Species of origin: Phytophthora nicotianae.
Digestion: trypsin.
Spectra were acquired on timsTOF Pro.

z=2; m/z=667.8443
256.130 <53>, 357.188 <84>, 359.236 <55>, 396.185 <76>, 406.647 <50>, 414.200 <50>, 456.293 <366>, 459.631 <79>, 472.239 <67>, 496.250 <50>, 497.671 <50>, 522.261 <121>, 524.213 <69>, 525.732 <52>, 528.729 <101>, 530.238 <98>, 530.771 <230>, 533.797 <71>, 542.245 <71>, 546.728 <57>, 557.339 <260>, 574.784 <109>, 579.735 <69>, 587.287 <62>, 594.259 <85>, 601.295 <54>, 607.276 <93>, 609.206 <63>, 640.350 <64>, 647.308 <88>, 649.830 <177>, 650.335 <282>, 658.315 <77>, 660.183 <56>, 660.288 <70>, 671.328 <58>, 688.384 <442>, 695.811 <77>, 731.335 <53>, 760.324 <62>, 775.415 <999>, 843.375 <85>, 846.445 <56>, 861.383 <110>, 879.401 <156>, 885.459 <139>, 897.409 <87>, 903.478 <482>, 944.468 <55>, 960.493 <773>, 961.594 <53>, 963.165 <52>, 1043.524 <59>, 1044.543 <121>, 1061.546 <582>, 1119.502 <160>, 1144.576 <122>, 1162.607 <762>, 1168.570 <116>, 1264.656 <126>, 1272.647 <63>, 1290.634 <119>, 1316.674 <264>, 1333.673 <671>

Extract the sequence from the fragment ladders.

A neutral mass of 1333.674 Da follows from the precursor at m/z 667.8443 with charge 2+.

We read the y series from the C-terminus, starting from water plus a proton (19.018):
y(n) 359.236: +340.218 = an unread stretch
y(n) 456.293: +97.057 = P
y(n) 557.339: +101.046 = T
y(n) 688.384: +131.045 = M
y(n) 775.415: +87.031 = S
y(n) 903.478: +128.063 = Q
y(n) 960.493: +57.015 = G
y(n) 1061.546: +101.053 = T
y(n) 1162.607: +101.061 = T
From: last y ion; to: whole peptide (MH+); difference: 172.07 = possibly A + T

Take a proton (1.007) as the start and read the b series from the N-terminus:
b(n) 647.308: +646.301 = an unread stretch
b(n) 879.401: +232.093 = possibly M + T

Partial sequence: [172.07]TTGQSMTP[340.218].

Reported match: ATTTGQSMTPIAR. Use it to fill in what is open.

AT accounts for the 172.07 gap (calc. 172.085).
IAR accounts for the 340.218 gap (calc. 340.222).
Its calculated mass is 1333.666 Da, and the precursor gives 1333.674.

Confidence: 99%
Fragment ions:
y3 359.236
y4 456.293
y5 557.339
y6 688.384
y7 775.415
y8 903.478
y9 960.493
y10 1061.546
y11 1162.607
b7 647.308
b9 879.401
y8-H2O 885.459
y9-NH3^2 472.239
y10-H2O 1043.524
y10-H2O^2 522.261
y11-H2O 1144.576
b3-H2O 256.130
b5-H2O 414.200
b8-H2O 760.324
b9-H2O 861.383